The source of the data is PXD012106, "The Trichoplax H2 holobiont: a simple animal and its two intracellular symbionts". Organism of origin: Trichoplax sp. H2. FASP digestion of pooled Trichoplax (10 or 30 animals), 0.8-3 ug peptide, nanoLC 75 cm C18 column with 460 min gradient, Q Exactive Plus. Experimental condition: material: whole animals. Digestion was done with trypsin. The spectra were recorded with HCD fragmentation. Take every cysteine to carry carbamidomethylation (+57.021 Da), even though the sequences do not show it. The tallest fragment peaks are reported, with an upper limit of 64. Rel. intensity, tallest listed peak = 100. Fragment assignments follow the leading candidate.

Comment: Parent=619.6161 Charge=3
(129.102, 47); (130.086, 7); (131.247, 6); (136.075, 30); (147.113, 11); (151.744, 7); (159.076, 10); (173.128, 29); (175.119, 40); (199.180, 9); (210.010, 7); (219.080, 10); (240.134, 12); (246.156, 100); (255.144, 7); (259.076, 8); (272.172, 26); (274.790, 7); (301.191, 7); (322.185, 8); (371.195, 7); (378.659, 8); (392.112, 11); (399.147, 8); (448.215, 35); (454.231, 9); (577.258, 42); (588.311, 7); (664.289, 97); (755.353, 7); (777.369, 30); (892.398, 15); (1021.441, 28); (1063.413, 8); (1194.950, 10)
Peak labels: y1 +R 175.119, y2 +A 246.156, y4 +SD 448.215, y5 +E 577.258, y6 +S 664.289, y7 +L 777.369, y8 +D 892.398, y9 +E 1021.441, b2-NH3 240.134, b4-NH3 454.231, int(AM(ox)) 219.080, int(M(ox)ED) 392.112
Suggested sequence: QKDVFAM(ox)EDLSESDAR
ID confidence: very high, 99%
Formula: C76H121N21O31S
Precursor mass error: +0.4 ppm
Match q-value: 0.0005
Observed mass: 1855.826 Da
Stretches of unproven order: Q1-M7, S13-D14